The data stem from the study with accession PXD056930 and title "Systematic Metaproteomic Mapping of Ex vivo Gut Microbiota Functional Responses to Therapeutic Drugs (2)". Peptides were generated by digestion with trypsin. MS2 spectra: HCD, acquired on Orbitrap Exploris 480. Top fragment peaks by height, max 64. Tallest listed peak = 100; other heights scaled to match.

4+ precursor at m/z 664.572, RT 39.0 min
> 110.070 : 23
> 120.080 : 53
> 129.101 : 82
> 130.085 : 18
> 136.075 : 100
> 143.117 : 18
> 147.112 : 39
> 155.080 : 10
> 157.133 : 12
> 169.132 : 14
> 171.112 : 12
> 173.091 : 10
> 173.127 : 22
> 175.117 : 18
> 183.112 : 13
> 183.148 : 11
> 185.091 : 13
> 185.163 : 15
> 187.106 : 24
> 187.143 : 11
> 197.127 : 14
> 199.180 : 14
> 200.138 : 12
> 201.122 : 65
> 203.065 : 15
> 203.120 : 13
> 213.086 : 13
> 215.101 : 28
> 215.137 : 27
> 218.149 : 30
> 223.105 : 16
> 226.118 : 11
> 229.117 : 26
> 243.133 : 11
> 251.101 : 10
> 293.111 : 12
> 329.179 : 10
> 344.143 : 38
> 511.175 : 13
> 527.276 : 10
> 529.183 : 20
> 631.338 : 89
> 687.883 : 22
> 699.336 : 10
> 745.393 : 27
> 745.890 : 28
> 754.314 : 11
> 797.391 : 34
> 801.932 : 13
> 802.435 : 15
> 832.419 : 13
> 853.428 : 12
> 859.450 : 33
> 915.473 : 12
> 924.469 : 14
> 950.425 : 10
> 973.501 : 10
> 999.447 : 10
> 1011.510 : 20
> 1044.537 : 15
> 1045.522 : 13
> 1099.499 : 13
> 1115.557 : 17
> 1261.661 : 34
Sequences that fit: {"ETDNSYEVDIDLPGFKKDEIEAK": "90%"}
PTMs: none
Formula: C116H179N27O44
Theoretical neutral mass: 2654.2599 Da
Share of listed intensity explained: 65%
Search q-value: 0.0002
Order taken from the database: E1-Y6, E7-V8, P13-E21
Explained peaks: 147.11: y1, 218.15: y2, 1261.66: y11, 631.34: y11²⁺, 687.88: y12²⁺, 745.39: y13²⁺, 801.93: y14²⁺, 859.45: y15²⁺, 973.50: y17²⁺, 129.10: y1-H2O, 130.09: y1-NH3, 200.14: y2-H2O, 201.12: y2-NH3, 329.18: y3-H2O, 213.09: b2-H2O, 529.18: b5-H2O, 155.08: PG internal, 187.11: VD-CO internal, 215.10: VD internal, 215.14: EI-CO internal, 223.11: SY-CO internal, 229.12: EV internal, 243.13: EI internal, 251.10: SY internal, 293.11: YE internal, 344.14: EVD internal, 120.08: imm. F, 136.08: imm. Y, 745.89: y13²⁺+i, 802.44: y14²⁺+i